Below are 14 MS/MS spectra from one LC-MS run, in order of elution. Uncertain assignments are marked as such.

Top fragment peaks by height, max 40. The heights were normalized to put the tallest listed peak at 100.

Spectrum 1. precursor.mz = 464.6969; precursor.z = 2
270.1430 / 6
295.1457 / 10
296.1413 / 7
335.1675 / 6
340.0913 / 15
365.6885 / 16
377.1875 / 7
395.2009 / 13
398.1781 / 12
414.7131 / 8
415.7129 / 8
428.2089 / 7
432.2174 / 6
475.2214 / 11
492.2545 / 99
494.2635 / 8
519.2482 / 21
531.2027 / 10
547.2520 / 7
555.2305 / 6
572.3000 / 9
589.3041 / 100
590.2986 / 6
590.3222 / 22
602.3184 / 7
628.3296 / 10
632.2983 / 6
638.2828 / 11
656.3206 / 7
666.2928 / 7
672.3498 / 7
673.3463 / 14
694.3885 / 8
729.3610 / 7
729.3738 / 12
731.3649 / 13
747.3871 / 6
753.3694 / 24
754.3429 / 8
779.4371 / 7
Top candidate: TGT(ph)PPGYR [0.75] or T(ph)GTPPGYR [0.15]
Marked peaks (best match): y3 = 395.2009 | y4 = 492.2545 | y5 = 589.3041 | b3 = 340.0913 | y4-NH3 = 475.2214 | y6-H3PO4 = 672.3498 | y7-H3PO4 = 729.3738 | precursor-H3PO4 2+ = 415.7129

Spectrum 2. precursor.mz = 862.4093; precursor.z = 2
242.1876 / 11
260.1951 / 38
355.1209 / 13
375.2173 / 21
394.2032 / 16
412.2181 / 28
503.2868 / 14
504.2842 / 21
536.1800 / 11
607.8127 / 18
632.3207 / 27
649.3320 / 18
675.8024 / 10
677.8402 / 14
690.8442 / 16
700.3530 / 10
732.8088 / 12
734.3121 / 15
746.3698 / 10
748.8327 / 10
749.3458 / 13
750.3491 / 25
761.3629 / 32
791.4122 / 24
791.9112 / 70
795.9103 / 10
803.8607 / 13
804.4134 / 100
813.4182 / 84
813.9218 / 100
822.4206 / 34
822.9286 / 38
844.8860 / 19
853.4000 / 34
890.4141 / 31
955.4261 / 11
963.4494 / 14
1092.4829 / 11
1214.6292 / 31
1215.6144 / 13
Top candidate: VQTT(ph)PKVEEEQDLK [0.95]
Marked peaks: y2 = 260.1951 | y3 = 375.2173 | y4 = 503.2868 | y5 = 632.3207 | y6 = 761.3629 | y7 = 890.4141 | y10 = 1214.6292 | y10 2+ = 607.8127 | y12 2+ = 748.8327 | b8 = 963.4494 | b9 = 1092.4829 | b12 2+ = 732.8088 | y11-H3PO4 2+ = 649.3320 | y13-H2O 2+ = 803.8607 | b4-H3PO4 = 412.2181 | precursor-H3PO4 2+ = 813.4182 | precursor-H2O 2+ = 853.4000 | precursor-H3PO4 2+ isotope = 813.9218

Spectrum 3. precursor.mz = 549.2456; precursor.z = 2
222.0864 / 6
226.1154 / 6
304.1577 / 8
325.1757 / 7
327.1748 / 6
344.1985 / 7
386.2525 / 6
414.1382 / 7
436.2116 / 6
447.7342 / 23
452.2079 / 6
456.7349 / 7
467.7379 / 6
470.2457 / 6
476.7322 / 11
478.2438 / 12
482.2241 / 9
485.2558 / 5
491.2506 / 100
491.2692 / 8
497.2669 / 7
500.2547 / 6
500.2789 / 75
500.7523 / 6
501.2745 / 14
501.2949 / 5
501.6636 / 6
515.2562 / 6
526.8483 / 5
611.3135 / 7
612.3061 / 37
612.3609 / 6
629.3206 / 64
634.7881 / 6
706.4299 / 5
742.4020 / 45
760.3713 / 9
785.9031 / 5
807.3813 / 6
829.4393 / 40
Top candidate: S(ph)TSLEPVER [0.75] or ST(ph)SLEPVER [0.25]
Marked peaks (best match): y2 = 304.1577 | y4 = 500.2789 | y5 = 629.3206 | y6 = 742.4020 | y7 = 829.4393 | y5-H2O = 611.3135 | y8-H2O 2+ = 456.7349 | precursor-H3PO4 2+ = 500.2547 | precursor-H3PO4 2+ isotope = 500.7523

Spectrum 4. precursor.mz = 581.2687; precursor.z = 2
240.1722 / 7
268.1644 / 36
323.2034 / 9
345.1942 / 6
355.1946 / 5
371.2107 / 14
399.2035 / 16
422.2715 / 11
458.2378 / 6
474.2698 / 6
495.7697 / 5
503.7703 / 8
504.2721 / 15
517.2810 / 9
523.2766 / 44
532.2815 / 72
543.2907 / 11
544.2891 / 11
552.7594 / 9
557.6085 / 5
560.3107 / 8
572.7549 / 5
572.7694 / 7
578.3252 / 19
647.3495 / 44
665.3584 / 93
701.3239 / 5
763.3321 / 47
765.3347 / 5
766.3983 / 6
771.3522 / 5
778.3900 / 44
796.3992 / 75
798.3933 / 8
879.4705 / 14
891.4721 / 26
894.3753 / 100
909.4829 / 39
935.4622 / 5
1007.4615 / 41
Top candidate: GPLMSSS(ph)FKK [0.65] or GPLMSS(ph)SFKK [0.30]
Marked peaks (best match): y3 = 422.2715 | y6 = 763.3321 | y7 = 894.3753 | y8 = 1007.4615 | y9 2+ = 552.7594 | b3 = 268.1644 | b4 = 399.2035 | y5-H3PO4 = 578.3252 | y6-H3PO4 = 665.3584 | y7-H3PO4 = 796.3992 | y8-H3PO4 = 909.4829 | y9-H3PO4 2+ = 503.7703 | a3 = 240.1722 | a4 = 371.2107 | precursor-H3PO4 2+ = 532.2815 | precursor-NH3 2+ = 572.7549

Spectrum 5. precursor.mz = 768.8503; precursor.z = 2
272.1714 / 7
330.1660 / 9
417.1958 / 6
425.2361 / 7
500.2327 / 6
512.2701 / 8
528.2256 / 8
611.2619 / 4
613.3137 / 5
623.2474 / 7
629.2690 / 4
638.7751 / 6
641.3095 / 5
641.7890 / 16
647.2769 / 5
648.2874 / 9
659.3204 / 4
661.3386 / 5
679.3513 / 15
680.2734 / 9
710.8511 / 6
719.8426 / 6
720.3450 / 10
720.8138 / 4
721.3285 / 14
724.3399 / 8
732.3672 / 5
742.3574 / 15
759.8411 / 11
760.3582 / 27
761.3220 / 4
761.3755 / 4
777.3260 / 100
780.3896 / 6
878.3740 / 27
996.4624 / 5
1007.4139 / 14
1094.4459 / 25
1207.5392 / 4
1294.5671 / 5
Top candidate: LESLSETPGPSS(ph)PR [0.85] or LESLSETPGPS(ph)SPR [0.15]
Marked peaks (best match): y2 = 272.1714 | y5 = 623.2474 | y6 = 680.2734 | y7 = 777.3260 | y8 = 878.3740 | y9 = 1007.4139 | y10 = 1094.4459 | y11 = 1207.5392 | y12 = 1294.5671 | b3 = 330.1660 | b6 = 659.3204 | b7 = 760.3582 | y7-H3PO4 = 679.3513 | y8-H3PO4 = 780.3896 | y10-H3PO4 = 996.4624 | y12-H2O 2+ = 638.7751 | b4-H2O = 425.2361 | b5-H2O = 512.2701 | b6-H2O = 641.3095 | b7-H2O = 742.3574 | precursor-H2O 2+ = 759.8411 | int. ESLS = 417.1958

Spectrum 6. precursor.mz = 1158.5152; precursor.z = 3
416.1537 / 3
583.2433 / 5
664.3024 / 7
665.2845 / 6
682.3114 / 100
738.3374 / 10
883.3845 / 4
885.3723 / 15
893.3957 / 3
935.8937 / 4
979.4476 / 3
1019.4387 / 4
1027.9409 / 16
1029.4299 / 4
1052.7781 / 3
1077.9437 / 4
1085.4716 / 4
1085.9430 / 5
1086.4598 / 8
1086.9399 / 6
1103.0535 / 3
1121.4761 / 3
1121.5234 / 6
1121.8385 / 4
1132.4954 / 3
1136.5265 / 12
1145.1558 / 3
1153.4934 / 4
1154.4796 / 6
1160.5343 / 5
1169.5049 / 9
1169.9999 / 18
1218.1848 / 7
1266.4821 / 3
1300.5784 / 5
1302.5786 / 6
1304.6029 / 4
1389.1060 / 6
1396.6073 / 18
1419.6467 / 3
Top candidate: GGQGDPAVPTQQPADPSTPEQQNSPSGS(ph)EQFVR [0.60] or GGQGDPAVPTQQPADPSTPEQQNSPS(ph)GSEQFVR [0.30]
Marked peaks (best match): y9 = 1086.4598 | y15 2+ = 885.3723 | y16 2+ = 935.8937 | y18 2+ = 1027.9409 | y21 2+ = 1169.5049 | y25 2+ = 1396.6073 | b7 = 583.2433 | b8 = 682.3114 | b12 = 1136.5265 | b14 = 1304.6029 | b15 = 1419.6467 | y18-NH3 2+ = 1019.4387 | b8-H2O = 664.3024 | b8-NH3 = 665.2845 | y21 2+ isotope = 1169.9999

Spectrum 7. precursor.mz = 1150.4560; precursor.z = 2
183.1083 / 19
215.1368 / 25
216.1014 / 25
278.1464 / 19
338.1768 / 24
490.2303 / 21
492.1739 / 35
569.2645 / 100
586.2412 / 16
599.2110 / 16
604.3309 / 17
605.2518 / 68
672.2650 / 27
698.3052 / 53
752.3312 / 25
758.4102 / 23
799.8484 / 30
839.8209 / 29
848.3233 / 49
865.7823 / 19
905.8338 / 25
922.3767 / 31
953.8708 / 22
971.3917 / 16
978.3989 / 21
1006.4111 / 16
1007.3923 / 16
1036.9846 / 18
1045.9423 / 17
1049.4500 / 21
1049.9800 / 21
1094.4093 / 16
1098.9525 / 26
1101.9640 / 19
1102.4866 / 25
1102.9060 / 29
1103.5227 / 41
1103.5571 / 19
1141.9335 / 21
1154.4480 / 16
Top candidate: IFDNDPTQDEM(ox)S(ph)LEGSSYR [0.80] or IFDNDPT(ph)QDEM(ox)SLEGSSYR [0.10]
Marked peaks (best match): y2 = 338.1768 | y5 = 569.2645 | y6 = 698.3052 | y8 = 978.3989 | y14 2+ = 848.3233 | y15 2+ = 905.8338 | b4 = 490.2303 | b5 = 605.2518 | y14-NH3 2+ = 839.8209 | y16-H2O 2+ = 953.8708 | y17-H3PO4 2+ = 971.3917 | precursor-NH3 2+ = 1141.9335

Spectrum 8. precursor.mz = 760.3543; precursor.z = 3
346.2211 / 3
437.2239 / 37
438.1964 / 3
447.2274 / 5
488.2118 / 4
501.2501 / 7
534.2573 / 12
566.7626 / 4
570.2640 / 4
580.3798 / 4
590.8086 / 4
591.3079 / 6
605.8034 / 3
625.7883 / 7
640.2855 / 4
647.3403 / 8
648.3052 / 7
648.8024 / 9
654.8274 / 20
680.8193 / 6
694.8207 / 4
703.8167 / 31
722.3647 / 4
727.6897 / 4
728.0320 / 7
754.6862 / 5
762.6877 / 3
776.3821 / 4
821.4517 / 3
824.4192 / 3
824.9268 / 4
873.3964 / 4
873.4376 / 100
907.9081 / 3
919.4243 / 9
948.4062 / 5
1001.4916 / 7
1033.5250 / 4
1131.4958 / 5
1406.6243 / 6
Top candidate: VGVKPVGS(ph)DPDFQPELSGAGSR [0.90]
Marked peaks: y5 = 447.2274 | y6 = 534.2573 | y7 = 647.3403 | y8 = 776.3821 | y9 = 873.4376 | y9 2+ = 437.2239 | y10 = 1001.4916 | y10 2+ = 501.2501 | y13 2+ = 680.8193 | y18 2+ = 948.4062 | b6 = 580.3798 | b9 = 919.4243 | b11 = 1131.4958 | b13 = 1406.6243 | b13 2+ = 703.8167 | b16 2+ = 873.3964 | b9-H3PO4 = 821.4517 | b11-H3PO4 = 1033.5250 | b12-H3PO4 2+ = 590.8086 | b13-H3PO4 2+ = 654.8274 | b13-H2O 2+ = 694.8207 | b16-H3PO4 2+ = 824.4192 | b17-H2O 2+ = 907.9081 | precursor-H3PO4 3+ = 727.6897 | precursor-NH3 3+ = 754.6862 | int. PDFQ = 488.2118 | b12-H3PO4 2+ isotope = 591.3079 | b16-H3PO4 2+ isotope = 824.9268

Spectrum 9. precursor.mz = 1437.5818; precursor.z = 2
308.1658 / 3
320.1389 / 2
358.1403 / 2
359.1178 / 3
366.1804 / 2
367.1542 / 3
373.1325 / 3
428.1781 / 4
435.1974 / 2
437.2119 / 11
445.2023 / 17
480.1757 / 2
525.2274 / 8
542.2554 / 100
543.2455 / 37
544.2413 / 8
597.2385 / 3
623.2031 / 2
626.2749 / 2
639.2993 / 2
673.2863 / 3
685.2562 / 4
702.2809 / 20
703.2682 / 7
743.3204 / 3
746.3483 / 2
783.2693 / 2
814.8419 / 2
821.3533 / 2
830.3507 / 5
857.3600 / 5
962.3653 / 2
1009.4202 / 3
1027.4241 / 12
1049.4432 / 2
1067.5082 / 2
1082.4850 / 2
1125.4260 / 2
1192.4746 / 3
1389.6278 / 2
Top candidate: DGAELGEAGGST(ph)PNTVTM(ox)EMQC(cam)PPGNAS [0.45] or DGAELGEAGGSTPNTVT(ph)M(ox)EMQC(cam)PPGNAS [0.10] or DGAELGEAGGS(ph)TPNTVTM(ox)EMQC(cam)PPGNAS [0.10] or DGAELGEAGGSTPNT(ph)VTM(ox)EMQC(cam)PPGNAS [0.10]
Marked peaks (best match): y5 = 445.2023 | y6 = 542.2554 | y7 = 702.2809 | y8 = 830.3507 | b4 = 373.1325 | b6 = 543.2455 | b8 = 743.3204 | b10 = 857.3600 | b12 = 1125.4260 | y5-NH3 = 428.1781 | y7-NH3 = 685.2562 | b6-H2O = 525.2274 | b12-H3PO4 = 1027.4241 | int. PPGNA = 437.2119

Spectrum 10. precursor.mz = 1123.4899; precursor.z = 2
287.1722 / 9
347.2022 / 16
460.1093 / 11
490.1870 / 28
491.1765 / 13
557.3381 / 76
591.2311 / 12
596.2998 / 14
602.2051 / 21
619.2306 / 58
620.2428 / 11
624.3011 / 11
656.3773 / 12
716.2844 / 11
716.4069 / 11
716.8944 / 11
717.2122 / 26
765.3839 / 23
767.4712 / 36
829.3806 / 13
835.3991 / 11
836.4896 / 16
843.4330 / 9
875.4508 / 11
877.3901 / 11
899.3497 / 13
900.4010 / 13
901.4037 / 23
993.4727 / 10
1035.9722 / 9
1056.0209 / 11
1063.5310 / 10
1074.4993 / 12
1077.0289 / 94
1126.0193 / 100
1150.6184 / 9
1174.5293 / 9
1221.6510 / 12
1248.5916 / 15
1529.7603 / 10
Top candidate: YES(ph)QEPLAGQES(ph)PLPLATR [0.99]
Marked peaks: y3 = 347.2022 | y5 = 557.3381 | y7 = 767.4712 | y9 = 1063.5310 | y10 2+ = 596.2998 | y11 = 1248.5916 | y14 = 1529.7603 | y14 2+ = 765.3839 | b3 = 460.1093 | b5 = 717.2122 | y8-H3PO4 = 836.4896 | y10-NH3 = 1174.5293 | y11-H3PO4 = 1150.6184 | y12-H3PO4 = 1221.6510 | y14-H3PO4 2+ = 716.4069 | b4-H3PO4 = 490.1870 | b5-H3PO4 = 619.2306 | b6-H3PO4 = 716.2844 | b7-H3PO4 = 829.3806 | b8-H3PO4 = 900.4010 | precursor-H3PO4 2+ = 1074.4993

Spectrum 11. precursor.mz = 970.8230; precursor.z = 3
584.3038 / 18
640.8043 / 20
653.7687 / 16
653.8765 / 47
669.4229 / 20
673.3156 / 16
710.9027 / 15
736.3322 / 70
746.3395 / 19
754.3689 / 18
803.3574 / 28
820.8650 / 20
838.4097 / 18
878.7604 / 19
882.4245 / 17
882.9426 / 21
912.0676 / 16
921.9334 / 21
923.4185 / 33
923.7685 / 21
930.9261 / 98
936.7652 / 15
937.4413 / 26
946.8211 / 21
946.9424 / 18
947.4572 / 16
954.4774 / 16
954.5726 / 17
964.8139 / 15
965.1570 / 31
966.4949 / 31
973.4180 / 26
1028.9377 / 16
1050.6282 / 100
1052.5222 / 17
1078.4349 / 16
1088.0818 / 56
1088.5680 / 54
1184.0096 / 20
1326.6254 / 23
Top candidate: LKGS(ph)GGGVPGGSETGGLGGPGTPGGGLPQLALK [0.60]
Marked peaks: y6 = 669.4229 | y11 = 1050.6282 | y25 2+ = 1088.0818 | b8 = 736.3322 | b17 2+ = 746.3395 | b19 2+ = 803.3574 | b22 2+ = 930.9261 | y31-NH3 2+ = 1326.6254 | b16-H3PO4 2+ = 640.8043 | b19-H3PO4 2+ = 754.3689 | b22-H2O 2+ = 921.9334 | precursor-H2O 3+ = 964.8139 | precursor-NH3 3+ = 965.1570

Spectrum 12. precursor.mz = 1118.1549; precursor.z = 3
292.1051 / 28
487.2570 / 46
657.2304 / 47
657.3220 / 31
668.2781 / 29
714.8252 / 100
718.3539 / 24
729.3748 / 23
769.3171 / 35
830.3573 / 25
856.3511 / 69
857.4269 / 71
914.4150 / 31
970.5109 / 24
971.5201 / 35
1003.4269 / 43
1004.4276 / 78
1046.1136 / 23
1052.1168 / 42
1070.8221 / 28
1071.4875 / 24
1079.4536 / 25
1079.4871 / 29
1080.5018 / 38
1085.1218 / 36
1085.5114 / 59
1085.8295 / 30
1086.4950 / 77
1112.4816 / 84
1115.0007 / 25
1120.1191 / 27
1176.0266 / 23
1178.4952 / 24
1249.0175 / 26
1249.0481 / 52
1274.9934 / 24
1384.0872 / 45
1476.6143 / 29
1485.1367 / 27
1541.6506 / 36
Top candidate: TVAISDAAQLPHDY(ph)C(cam)TTPGGTLFSTT(ph)PGGTR [0.40] or TVAISDAAQLPHDYC(cam)TT(ph)PGGTLFSTT(ph)PGGTR [0.25] or TVAISDAAQLPHDYC(cam)T(ph)TPGGTLFSTT(ph)PGGTR [0.10]
Marked peaks (best match): y5 = 487.2570 | y6 = 668.2781 | y7 = 769.3171 | y8 = 856.3511 | y9 = 1003.4269 | y14 2+ = 714.8252 | b8 = 729.3748 | b9 = 857.4269 | b10 = 970.5109 | b23 2+ = 1249.0481 | precursor-NH3 3+ = 1112.4816

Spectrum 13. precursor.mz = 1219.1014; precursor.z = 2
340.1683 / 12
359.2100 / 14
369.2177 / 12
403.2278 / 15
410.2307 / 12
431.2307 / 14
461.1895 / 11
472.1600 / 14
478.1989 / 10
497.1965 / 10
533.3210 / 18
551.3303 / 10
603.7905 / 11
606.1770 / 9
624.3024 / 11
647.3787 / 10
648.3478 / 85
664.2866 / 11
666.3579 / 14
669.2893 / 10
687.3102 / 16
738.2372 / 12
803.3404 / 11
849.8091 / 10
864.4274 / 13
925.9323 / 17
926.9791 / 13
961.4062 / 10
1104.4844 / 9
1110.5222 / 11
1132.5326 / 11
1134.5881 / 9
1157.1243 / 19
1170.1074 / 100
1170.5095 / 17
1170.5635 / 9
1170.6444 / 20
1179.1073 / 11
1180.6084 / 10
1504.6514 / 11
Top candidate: VERPPS(ph)PFSMAPQASLPPVPPR [0.25] or VERPPSPFS(ph)MAPQASLPPVPPR [0.20] or VERPPSPFSMAPQAS(ph)LPPVPPR [0.15]
Marked peaks (best match): y3 = 369.2177 | b13 = 1504.6514 | b6-H3PO4 = 648.3478 | b10-H3PO4 = 1110.5222 | precursor-H3PO4 2+ = 1170.1074

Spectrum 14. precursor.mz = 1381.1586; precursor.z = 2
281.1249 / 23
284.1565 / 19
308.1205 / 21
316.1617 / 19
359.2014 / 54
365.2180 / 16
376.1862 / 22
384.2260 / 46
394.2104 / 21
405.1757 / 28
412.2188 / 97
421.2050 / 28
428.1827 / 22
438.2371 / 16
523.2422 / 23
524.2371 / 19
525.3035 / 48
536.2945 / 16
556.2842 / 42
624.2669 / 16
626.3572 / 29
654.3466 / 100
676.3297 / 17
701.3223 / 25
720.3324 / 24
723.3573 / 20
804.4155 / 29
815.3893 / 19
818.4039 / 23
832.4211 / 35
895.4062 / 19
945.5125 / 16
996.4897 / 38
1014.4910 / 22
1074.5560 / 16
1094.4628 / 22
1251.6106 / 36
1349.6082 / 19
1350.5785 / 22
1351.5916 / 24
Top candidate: SGYIPSNILEPLQPGTPGTQGQS(ph)PSR [0.85]
Marked peaks: y3 = 359.2014 | y10 = 1094.4628 | y13 = 1349.6082 | b3 = 308.1205 | b4 = 421.2050 | b8 = 832.4211 | b9 = 945.5125 | b10 = 1074.5560 | y5-H3PO4 = 556.2842 | y10-H3PO4 = 996.4897 | y13-H3PO4 = 1251.6106 | b7-H2O = 701.3223 | b8-NH3 = 815.3893 | int. IPSN = 412.2188 | int. PSNIL = 525.3035 | int. PSNILE = 654.3466

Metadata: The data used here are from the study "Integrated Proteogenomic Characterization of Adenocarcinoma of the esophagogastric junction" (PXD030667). Sample: Homo sapiens. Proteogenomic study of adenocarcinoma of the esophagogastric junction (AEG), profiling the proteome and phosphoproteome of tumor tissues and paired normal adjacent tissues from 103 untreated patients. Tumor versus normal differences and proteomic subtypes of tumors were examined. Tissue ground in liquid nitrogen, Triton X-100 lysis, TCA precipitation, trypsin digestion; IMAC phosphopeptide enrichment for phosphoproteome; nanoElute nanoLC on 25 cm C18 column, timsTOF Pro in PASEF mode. Proteins were digested with trypsin.